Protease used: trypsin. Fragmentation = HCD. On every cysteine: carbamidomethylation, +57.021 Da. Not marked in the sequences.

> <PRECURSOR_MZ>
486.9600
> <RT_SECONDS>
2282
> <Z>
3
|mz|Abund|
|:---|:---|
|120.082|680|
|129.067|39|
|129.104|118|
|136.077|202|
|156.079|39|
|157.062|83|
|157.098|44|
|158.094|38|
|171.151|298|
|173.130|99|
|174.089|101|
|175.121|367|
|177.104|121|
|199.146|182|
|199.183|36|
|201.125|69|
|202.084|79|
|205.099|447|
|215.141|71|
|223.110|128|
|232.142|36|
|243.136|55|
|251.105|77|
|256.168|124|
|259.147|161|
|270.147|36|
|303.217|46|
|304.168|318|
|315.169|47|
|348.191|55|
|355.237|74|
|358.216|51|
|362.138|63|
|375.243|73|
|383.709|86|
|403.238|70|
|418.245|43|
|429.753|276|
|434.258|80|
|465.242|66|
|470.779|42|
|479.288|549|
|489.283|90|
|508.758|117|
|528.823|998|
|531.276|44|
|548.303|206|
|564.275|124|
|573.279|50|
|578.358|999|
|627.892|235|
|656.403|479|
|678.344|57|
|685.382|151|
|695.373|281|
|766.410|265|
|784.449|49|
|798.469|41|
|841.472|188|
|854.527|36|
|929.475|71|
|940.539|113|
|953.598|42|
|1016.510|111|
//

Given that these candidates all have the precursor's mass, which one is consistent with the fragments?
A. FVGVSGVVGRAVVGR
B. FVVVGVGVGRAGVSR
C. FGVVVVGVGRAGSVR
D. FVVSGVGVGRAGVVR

Final answer: C, FGVVVVGVGRAGSVR. b and y ions with a match: 7 for A, 6 for B, 12 for C and 2 for D.

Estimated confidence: almost certain
Peak identities: 120.082: Imm-F, 129.067: AG internal, 129.104: GV-CO internal, 157.098: GV internal, 158.094: y1-NH3, 171.151: VV-CO internal, 175.121: y1, 177.104: a2, 199.146: VV internal, 205.099: b2, 256.168: GVV internal, 304.168: b3, 315.169: AGSV internal, 355.237: GVVV internal, 375.243: a4, 403.238: b4, 418.245: y4, 429.753: y9++, 470.779: y10-NH3++, 479.288: y10++, 489.283: y5, 528.823: y11++, 578.358: y12++, 627.892: y13++, 656.403: y14++, 685.382: y7-NH3, 784.449: y8-NH3, 841.472: y9-NH3, 940.539: y10-NH3